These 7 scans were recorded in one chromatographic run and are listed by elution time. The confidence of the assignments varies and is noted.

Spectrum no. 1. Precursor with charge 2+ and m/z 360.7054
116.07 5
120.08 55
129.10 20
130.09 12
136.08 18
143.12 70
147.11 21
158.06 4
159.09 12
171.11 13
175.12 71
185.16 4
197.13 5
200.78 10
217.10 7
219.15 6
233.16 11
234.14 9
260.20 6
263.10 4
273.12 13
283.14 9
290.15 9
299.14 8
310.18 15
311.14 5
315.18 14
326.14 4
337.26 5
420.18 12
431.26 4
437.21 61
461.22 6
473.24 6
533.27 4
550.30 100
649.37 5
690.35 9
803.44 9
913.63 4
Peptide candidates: unidentified

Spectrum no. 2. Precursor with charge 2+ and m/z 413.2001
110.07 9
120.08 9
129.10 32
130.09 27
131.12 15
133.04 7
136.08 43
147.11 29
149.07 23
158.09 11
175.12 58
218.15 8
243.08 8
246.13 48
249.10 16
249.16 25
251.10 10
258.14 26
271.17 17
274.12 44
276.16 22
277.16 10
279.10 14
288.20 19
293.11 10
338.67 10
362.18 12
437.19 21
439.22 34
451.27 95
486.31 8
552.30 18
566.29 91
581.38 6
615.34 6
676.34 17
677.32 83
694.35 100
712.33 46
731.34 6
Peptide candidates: no peptide assigned

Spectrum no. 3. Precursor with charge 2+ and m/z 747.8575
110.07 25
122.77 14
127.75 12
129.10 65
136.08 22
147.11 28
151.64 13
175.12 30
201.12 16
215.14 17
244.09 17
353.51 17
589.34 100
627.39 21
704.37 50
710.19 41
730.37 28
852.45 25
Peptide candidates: unknown

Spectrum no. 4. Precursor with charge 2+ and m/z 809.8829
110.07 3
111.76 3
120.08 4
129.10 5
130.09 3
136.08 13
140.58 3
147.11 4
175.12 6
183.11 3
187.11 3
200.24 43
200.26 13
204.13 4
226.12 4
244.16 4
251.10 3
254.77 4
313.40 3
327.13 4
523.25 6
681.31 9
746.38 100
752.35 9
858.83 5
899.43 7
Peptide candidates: none found

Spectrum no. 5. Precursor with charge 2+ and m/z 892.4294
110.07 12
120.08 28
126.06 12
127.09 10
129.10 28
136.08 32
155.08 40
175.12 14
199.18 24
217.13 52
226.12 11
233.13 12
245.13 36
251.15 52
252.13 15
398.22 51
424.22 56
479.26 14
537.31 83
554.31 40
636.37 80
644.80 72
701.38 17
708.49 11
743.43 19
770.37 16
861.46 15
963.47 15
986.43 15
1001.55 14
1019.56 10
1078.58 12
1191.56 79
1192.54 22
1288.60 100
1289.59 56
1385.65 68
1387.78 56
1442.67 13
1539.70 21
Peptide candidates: no confident match

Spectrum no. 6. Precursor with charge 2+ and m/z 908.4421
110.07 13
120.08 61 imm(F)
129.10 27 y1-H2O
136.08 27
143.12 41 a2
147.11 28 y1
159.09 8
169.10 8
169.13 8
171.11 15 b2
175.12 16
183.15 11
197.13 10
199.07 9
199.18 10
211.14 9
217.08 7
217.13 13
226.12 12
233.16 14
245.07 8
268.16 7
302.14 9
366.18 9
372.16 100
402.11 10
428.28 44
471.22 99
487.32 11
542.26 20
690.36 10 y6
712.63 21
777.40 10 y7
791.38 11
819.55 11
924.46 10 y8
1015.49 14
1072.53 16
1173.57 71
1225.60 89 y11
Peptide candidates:
1) AVESGFPFGFSIEDVSK | 85%

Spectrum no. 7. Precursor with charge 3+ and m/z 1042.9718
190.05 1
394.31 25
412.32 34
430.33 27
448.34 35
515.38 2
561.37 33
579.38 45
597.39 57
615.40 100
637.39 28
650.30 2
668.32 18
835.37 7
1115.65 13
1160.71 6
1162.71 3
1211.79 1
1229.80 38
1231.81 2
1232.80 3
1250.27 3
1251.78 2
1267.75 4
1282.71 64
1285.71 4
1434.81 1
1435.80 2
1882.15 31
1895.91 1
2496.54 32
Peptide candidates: no peptide assigned

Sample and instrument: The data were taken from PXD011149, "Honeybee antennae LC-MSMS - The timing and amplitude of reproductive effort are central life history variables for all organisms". The sample is from Apis mellifera. Protease used: trypsin. These spectra were measured on Q Exactive.